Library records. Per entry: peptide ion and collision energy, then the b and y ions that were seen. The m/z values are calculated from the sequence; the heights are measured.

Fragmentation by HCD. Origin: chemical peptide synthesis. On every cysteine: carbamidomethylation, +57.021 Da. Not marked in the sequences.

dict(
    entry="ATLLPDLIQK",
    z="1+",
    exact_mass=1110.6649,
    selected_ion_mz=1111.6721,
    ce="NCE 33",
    Mz=np.array([173.092, 275.171, 286.176, 388.255, 399.260, 496.313, 501.340, 611.340, 616.366, 713.419, 724.424, 826.503, 837.508, 939.587, 965.567]),
    intensity=np.array([2, 19, 19, 13, 19, 1, 23, 16, 2, 100, 18, 13, 7, 4, 2]),
    ann=["b2", "y2", "b3", "y3", "b4", "b5", "y4", "b6", "y5", "y6", "b7", "y7", "b8", "y8", "b9"]
)

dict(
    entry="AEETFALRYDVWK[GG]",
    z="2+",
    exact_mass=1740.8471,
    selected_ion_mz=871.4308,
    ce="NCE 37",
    Mz=np.array([201.087, 261.156, 330.130, 431.177, 447.235, 918.468, 980.495, 1093.579, 1164.616, 1196.558, 1295.627, 1311.684, 1412.732, 1481.706]),
    intensity=np.array([36, 50, 7, 5, 26, 8, 11, 12, 23, 100, 20, 20, 15, 7]),
    ann=["b2", "y1", "b3", "b4", "y2", "b8", "y6", "y7", "y8", "b10", "b11", "y9", "y10", "b12"]
)

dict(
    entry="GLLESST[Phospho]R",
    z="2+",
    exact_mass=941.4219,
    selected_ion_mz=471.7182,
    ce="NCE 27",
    Mz=np.array([171.113, 175.119, 284.197, 386.665, 413.239, 443.165, 530.197, 659.240, 772.324]),
    intensity=np.array([51, 12, 33, 42, 5, 7, 100, 77, 89]),
    ann=["b2", "y1", "b3", "y6(2+)", "b4", "y3", "y4", "y5", "y6"]
)

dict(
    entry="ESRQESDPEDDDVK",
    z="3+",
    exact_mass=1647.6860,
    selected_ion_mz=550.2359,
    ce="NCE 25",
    Mz=np.array([147.113, 246.181, 315.646, 359.162, 361.208, 409.182, 416.675, 465.202, 466.696, 476.235, 501.242, 529.723, 591.262, 630.284, 716.813, 717.316, 720.305, 760.329, 817.357, 832.343, 932.384, 1019.416]),
    intensity=np.array([2, 15, 1, 2, 1, 100, 12, 1, 8, 2, 1, 1, 12, 3, 1, 6, 10, 2, 59, 40, 6, 2]),
    ann=["y1", "y2", "b5(2+)", "b6(2+)", "y3", "y7(2+)", "b7(2+)", "b8(2+)", "y8(2+)", "y4", "b4", "b9(2+)", "y5", "b5", "y12(2+)", "b6", "y6", "y13(2+)", "y7", "b7", "y8", "y9"]
)

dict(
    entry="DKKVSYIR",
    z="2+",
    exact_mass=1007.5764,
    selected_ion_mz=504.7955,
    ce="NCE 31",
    Mz=np.array([175.119, 244.129, 288.203, 372.224, 383.235, 447.282, 451.266, 471.293, 538.298, 637.367, 765.462, 834.472]),
    intensity=np.array([19, 24, 3, 12, 22, 79, 5, 16, 58, 100, 78, 3]),
    ann=["y1", "b2", "y2", "b3", "y6(2+)", "y7(2+)", "y3", "b4", "y4", "y5", "y6", "b7"]
)

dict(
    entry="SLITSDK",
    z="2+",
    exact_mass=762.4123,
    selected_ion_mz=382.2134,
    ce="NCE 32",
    Mz=np.array([147.113, 201.123, 262.140, 349.172, 450.219, 563.304, 676.388]),
    intensity=np.array([41, 50, 43, 67, 100, 99, 5]),
    ann=["y1", "b2", "y2", "y3", "y4", "y5", "y6"]
)

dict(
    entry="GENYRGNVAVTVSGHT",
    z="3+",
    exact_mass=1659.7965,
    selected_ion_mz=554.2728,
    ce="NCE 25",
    Mz=np.array([120.066, 187.071, 250.627, 257.124, 301.114, 301.151, 314.146, 350.685, 386.203, 396.175, 401.178, 445.709, 481.228, 500.246, 530.762, 581.286, 599.320, 601.294, 620.279, 674.336, 680.852, 700.362, 737.873, 771.400, 791.343, 890.411, 961.449, 1060.517, 1161.565]),
    intensity=np.array([22, 13, 2, 8, 1, 10, 10, 12, 2, 5, 49, 26, 43, 45, 15, 16, 2, 100, 2, 1, 5, 63, 20, 26, 13, 19, 40, 10, 2]),
    ann=["y1", "b2", "y5(2+)", "y2", "b3", "y6(2+)", "y3", "y7(2+)", "y8(2+)", "b7(2+)", "y4", "b8(2+)", "b9(2+)", "y5", "b10(2+)", "b11(2+)", "y12(2+)", "y6", "b5", "b13(2+)", "y13(2+)", "y7", "y14(2+)", "y8", "b7", "b8", "b9", "b10", "b11"]
)

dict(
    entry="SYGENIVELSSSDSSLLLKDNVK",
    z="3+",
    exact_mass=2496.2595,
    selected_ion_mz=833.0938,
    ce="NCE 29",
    Mz=np.array([147.113, 246.181, 251.103, 308.124, 360.224, 475.251, 551.210, 558.835, 603.346, 659.864, 664.294, 703.380, 716.430, 746.896, 763.362, 803.438, 829.514, 867.960, 917.494, 942.598, 974.036, 1005.489, 1029.630, 1031.057, 1095.579, 1116.662, 1124.089, 1231.689, 1318.721, 1405.753, 1492.785, 1605.869, 1734.912]),
    intensity=np.array([11, 3, 24, 16, 9, 14, 10, 4, 18, 6, 16, 15, 20, 37, 5, 43, 15, 57, 100, 8, 18, 5, 5, 21, 7, 12, 51, 8, 10, 12, 18, 6, 7]),
    ann=["y1", "y2", "b2", "b3", "y3", "y4", "b5", "y10(2+)", "y5", "y12(2+)", "b6", "y13(2+)", "y6", "y14(2+)", "b7", "y15(2+)", "y7", "y16(2+)", "y17(2+)", "y8", "y18(2+)", "b9", "y9", "y19(2+)", "y20(2+)", "y10", "y21(2+)", "y11", "y12", "y13", "y14", "y15", "y16"]
)

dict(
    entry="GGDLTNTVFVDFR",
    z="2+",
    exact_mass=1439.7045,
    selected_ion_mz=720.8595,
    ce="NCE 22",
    Mz=np.array([175.119, 230.077, 322.187, 343.161, 437.214, 444.209, 536.283, 549.783, 558.252, 606.325, 659.299, 663.838, 683.351, 692.349, 758.368, 782.420, 883.467, 905.436, 997.510, 1004.505, 1098.558, 1119.532, 1211.642]),
    intensity=np.array([6, 19, 40, 25, 47, 38, 27, 3, 9, 6, 13, 2, 100, 1, 17, 42, 28, 5, 45, 7, 42, 4, 1]),
    ann=["y1", "b3", "y2", "b4", "y3", "b5", "y4", "y9(2+)", "b6", "y10(2+)", "b7", "y11(2+)", "y5", "y12(2+)", "b8", "y6", "y7", "b9", "y8", "b10", "y9", "b11", "y10"]
)

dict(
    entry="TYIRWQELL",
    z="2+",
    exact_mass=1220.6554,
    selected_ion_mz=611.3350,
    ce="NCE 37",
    Mz=np.array([132.102, 245.186, 265.118, 378.202, 424.724, 489.246, 534.303, 720.383, 844.468, 848.441, 957.552, 977.484, 1090.568, 1120.615]),
    intensity=np.array([24, 14, 24, 2, 3, 2, 23, 12, 15, 35, 34, 100, 7, 2]),
    ann=["y1", "y2", "b2", "b3", "b6(2+)", "b7(2+)", "b4", "b5", "y6", "b6", "y7", "b7", "b8", "y8"]
)

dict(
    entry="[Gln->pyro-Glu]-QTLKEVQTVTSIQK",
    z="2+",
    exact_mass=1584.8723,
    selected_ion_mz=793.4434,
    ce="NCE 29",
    Mz=np.array([147.113, 275.171, 326.171, 388.255, 405.721, 454.266, 456.245, 475.287, 502.293, 505.779, 556.303, 576.335, 583.309, 630.862, 675.404, 682.377, 687.404, 776.451, 810.436, 904.510, 911.483, 1003.578, 1010.552, 1111.599, 1132.621, 1198.631, 1260.716, 1311.715, 1439.774]),
    intensity=np.array([40, 75, 2, 25, 2, 22, 9, 49, 2, 9, 13, 76, 100, 54, 32, 69, 17, 74, 24, 89, 17, 93, 24, 10, 90, 13, 9, 10, 9]),
    ann=["y1", "y2", "b3", "y3", "b7(2+)", "b4", "b8(2+)", "y4", "y9(2+)", "b9(2+)", "b10(2+)", "y5", "b5", "y11(2+)", "y6", "b6", "y12(2+)", "y7", "b7", "y8", "b8", "y9", "b9", "b10", "y10", "b11", "y11", "b12", "b13"]
)

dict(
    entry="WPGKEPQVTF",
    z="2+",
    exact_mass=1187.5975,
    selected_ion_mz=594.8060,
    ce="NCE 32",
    Mz=np.array([166.086, 267.134, 412.208, 461.743, 501.766, 512.267, 591.314, 598.298, 695.351, 823.410, 905.473, 922.478, 1002.525]),
    intensity=np.array([100, 62, 11, 7, 18, 13, 17, 9, 7, 13, 21, 19, 33]),
    ann=["y1", "y2", "b7(2+)", "b8(2+)", "y9(2+)", "b9(2+)", "y5", "b5", "b6", "b7", "y8", "b8", "y9"]
)

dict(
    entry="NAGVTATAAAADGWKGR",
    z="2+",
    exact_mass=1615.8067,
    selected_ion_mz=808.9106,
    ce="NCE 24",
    Mz=np.array([175.119, 186.087, 232.140, 243.109, 342.177, 443.225, 514.262, 587.802, 603.336, 615.310, 638.326, 686.347, 687.860, 716.371, 718.363, 751.889, 757.384, 789.400, 828.421, 860.437, 899.458, 931.474, 1002.512, 1014.485, 1103.559, 1174.596, 1257.586, 1275.644]),
    intensity=np.array([3, 35, 24, 57, 69, 23, 23, 5, 71, 17, 52, 5, 15, 53, 21, 21, 21, 48, 17, 57, 5, 71, 56, 29, 72, 47, 5, 100]),
    ann=["y1", "b2", "y2", "b3", "b4", "b5", "b6", "y12(2+)", "y5", "b7", "y13(2+)", "b8", "y14(2+)", "y15(2+)", "y6", "y16(2+)", "b9", "y7", "b10", "y8", "b11", "y9", "y10", "b12", "y11", "y12", "b14", "y13"]
)

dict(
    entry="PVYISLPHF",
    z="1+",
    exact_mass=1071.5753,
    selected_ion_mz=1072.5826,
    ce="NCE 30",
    Mz=np.array([197.128, 303.145, 360.192, 400.198, 473.276, 513.282, 560.308, 600.314, 673.392, 713.398, 770.445, 876.461, 907.504]),
    intensity=np.array([14, 31, 38, 100, 13, 6, 20, 11, 7, 3, 3, 4, 4]),
    ann=["b2", "y2", "b3", "y3", "b4", "y4", "b5", "y5", "b6", "y6", "b7", "y7", "b8"]
)